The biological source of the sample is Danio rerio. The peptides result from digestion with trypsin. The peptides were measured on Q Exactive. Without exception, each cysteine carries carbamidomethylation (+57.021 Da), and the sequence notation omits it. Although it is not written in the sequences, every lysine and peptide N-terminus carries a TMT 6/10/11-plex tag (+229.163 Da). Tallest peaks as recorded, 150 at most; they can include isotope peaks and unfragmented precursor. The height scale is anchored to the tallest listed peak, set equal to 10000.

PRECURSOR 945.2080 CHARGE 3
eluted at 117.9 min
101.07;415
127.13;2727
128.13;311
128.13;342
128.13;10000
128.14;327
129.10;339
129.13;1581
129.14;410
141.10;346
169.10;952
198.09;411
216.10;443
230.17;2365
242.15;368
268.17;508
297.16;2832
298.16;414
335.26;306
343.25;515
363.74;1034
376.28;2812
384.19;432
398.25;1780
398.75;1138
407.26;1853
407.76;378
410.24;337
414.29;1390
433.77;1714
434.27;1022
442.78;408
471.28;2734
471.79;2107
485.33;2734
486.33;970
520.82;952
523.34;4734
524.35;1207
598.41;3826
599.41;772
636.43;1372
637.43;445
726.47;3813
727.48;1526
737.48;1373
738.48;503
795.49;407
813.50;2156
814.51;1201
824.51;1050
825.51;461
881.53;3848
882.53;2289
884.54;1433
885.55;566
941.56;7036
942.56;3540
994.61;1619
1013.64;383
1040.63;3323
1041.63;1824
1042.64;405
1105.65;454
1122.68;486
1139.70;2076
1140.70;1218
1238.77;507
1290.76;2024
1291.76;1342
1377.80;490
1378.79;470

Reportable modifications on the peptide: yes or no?
Negative.

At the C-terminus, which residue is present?
Lysine (K).

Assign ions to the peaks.
mz,ion
376.28,y1+
523.34,y2+
636.43,y3+
737.48,y4+
824.51,y5+
881.53,y6+
994.61,y7+
1122.68,y8+
1290.76,y10+
1377.80,y11+
343.25,b1+
414.29,b2+
485.33,b3+
598.41,b4+
726.47,b5+
813.50,b6+
884.54,b7+
941.56,b8+
1040.63,b9+
1139.70,b10+
1238.77,b11+
1105.65,y8-NH3+
795.49,b6-H2O+
141.10,internal-PA-CO
169.10,internal-PA
198.09,internal-QS-H2O
216.10,internal-QS
242.15,internal-LQ
297.16,internal-PAQ
384.19,internal-SPAQ
410.24,internal-PAQL
101.07,imm Q
230.17,whole tag
127.13,reporter ion
128.13,reporter ion
128.13,reporter ion
128.13,reporter ion
128.14,reporter ion
129.13,reporter ion
129.14,reporter ion
298.16,internal-PAQ iso1
486.33,b3+ iso1
524.35,y2+ iso1
599.41,b4+ iso1
637.43,y3+ iso1
727.48,b5+ iso1
738.48,y4+ iso1
814.51,b6+ iso1
825.51,y5+ iso1
882.53,y6+ iso1
885.55,b7+ iso1
942.56,b8+ iso1
1041.63,b9+ iso1
1042.64,b9+ iso2
1140.70,b10+ iso1
1291.76,y10+ iso1

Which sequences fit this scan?
IAALQSAGVVVSMSPAQLGSTIFK [99%]

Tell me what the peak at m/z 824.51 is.
m/z 824.51 is due to y5+, that is, the last 5 residues (STIFK), charge 1+.

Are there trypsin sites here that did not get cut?
None were missed.

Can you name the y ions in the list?
y1, y2, y3, y4, y5, y6, y7, y8, y10 and y11.

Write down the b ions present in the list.
b1, b2, b3, b4, b5, b6, b7, b8, b9, b10 and b11.